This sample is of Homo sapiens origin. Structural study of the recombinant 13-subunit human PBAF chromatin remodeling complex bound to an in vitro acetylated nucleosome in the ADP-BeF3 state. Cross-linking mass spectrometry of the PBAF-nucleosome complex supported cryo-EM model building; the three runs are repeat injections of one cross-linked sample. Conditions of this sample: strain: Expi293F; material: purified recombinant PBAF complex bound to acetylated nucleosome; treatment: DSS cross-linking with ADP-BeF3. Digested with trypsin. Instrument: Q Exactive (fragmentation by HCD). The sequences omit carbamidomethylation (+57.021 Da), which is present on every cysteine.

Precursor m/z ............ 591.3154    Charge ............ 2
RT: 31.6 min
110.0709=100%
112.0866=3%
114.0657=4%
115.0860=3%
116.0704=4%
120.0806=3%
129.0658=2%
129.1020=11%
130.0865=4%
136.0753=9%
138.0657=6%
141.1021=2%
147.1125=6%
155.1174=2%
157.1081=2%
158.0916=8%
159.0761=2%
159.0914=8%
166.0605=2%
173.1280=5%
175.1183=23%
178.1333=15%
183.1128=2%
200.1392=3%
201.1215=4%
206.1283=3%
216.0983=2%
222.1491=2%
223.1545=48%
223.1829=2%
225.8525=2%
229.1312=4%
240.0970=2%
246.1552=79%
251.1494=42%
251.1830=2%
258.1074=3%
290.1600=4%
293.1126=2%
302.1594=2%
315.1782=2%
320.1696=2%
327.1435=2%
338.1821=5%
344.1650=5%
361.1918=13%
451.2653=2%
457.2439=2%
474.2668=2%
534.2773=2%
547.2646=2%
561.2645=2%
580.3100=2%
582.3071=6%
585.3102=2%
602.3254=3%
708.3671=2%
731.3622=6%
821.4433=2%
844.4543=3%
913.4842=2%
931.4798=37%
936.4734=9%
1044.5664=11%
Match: HLSIEQLN[Deamidated]AR
Match confidence: 0.99
Formula: C50H84N16O17
Calculated monoisotopic mass: 1180.6200 Da
Precursor error: -3.2 ppm
Explained intensity: 75%
Neutral mass: 1180.616 Da
Residues whose order the peaks leave open: none
Fragment matches:
110.0709  immonium H
112.0866  immonium R-NH3
157.1081  y1-H2O
158.0916  y1-NH3
173.1280  internal LS-CO
175.1183  y1
183.1128  internal LS-H2O
201.1215  internal LS
223.1545  a2
229.1312  y2-NH3
240.0970  internal EQ-H2O
246.1552  y2
251.1494  b2
258.1074  internal EQ
320.1696  b3-H2O
338.1821  b3
451.2653  b4
457.2439  y4-NH3
474.2668  y4
580.3100  b5
582.3071  prec-H2O++
602.3254  y5
708.3671  b6
731.3622  y6
821.4433  b7
844.4543  y7
931.4798  y8
936.4734  b8
1044.5664  y9